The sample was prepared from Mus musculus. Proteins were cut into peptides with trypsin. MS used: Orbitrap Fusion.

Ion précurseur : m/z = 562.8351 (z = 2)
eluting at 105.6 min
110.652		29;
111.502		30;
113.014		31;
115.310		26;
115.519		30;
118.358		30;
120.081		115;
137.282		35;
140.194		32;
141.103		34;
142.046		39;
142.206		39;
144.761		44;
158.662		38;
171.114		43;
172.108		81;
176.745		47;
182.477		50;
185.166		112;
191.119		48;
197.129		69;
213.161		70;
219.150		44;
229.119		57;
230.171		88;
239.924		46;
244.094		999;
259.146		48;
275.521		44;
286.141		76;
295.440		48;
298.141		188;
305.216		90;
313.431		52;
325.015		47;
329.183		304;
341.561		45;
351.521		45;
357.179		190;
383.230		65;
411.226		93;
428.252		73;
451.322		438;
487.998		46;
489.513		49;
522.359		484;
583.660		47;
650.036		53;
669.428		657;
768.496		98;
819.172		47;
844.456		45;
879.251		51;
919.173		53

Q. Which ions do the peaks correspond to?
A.
451.322	y1 +K[TMTpro]
522.359	y2 +A
669.428	y3 +F
768.496	y4 +V
244.094	b3 +AGD
357.179	b4 +L
329.183	a4
185.166	internal LV-28
213.161	internal LV
229.119	internal DL
286.141	internal GDL
120.081	immonium F
305.216	intact tag

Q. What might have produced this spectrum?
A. AGDLVFAK[TMTpro]
Est. probability: 99%

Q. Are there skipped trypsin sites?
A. It has none.

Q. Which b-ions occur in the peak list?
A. b3 and b4.

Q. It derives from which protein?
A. Hepatoma-derived growth factor-related protein 3 (Hdgfl3, Q9JMG7), residues 11 to 18.